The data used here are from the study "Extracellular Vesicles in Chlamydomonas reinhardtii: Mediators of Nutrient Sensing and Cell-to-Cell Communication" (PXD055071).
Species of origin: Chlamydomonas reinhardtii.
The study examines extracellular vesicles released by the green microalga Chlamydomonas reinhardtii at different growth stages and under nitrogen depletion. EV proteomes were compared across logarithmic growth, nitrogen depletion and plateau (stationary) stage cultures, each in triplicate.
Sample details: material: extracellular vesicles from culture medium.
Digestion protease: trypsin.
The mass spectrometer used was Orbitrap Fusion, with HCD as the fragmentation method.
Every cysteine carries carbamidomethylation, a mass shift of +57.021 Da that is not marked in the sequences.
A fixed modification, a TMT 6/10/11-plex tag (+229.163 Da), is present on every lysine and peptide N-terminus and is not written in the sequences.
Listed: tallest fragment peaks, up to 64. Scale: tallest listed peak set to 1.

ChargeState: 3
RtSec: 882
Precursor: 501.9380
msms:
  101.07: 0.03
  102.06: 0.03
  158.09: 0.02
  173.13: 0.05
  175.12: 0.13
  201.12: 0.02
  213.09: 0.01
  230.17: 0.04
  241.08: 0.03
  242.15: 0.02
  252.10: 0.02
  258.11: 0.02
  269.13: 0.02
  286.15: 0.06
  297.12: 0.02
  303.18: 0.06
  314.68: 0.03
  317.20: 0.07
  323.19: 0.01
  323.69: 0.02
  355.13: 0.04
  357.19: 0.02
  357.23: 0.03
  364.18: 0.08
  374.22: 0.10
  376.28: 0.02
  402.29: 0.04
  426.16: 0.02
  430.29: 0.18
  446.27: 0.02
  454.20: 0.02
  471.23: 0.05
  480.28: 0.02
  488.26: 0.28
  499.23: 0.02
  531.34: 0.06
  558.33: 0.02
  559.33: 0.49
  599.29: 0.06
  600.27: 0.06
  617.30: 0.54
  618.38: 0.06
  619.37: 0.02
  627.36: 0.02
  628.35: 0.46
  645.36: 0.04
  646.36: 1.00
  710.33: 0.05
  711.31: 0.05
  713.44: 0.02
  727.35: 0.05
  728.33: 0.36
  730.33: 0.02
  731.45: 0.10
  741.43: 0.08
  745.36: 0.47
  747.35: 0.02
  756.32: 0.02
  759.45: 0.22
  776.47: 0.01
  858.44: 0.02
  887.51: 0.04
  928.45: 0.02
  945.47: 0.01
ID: SLESLQENAQR 99%
Chemical formula: C59[13C]4H107N18[15N]O23
Error: +2.0 ppm
Explained intensity: 88%
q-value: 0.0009
Source protein: 60S ribosomal protein L13 (CHLRE_14g630100v5, A8IUV7)
Residues: 105-115
Taxon: Chlamydomonas reinhardtii
Measured neutral mass: 1502.792 Da
Ion assignments: 175.12: y1 +R, 303.18: y2 +Q, 374.22: y3 +A, 488.26: y4 +N, 617.30: y5 +E, 745.36: y6 +Q, 858.44: y7 +L, 945.47: y8 +S, 317.20: b1 +S, 430.29: b2 +L, 559.33: b3 +E, 646.36: b4 +S, 759.45: b5 +L, 887.51: b6 +Q, 158.09: y1-NH3, 286.15: y2-NH3, 357.19: y3-NH3, 471.23: y4-NH3, 599.29: y5-H2O, 600.27: y5-NH3, 727.35: y6-H2O, 728.33: y6-NH3, 364.18: y6-H2O++, 928.45: y8-NH3, 628.35: b4-H2O, 741.43: b5-H2O, 402.29: a2, 531.34: a3, 731.45: a5, 173.13: int SL-CO, 201.12: int SL, 242.15: int LQ, 258.11: int QE, 101.07: imm(Q), 102.06: imm(E), 230.17: cleaved tag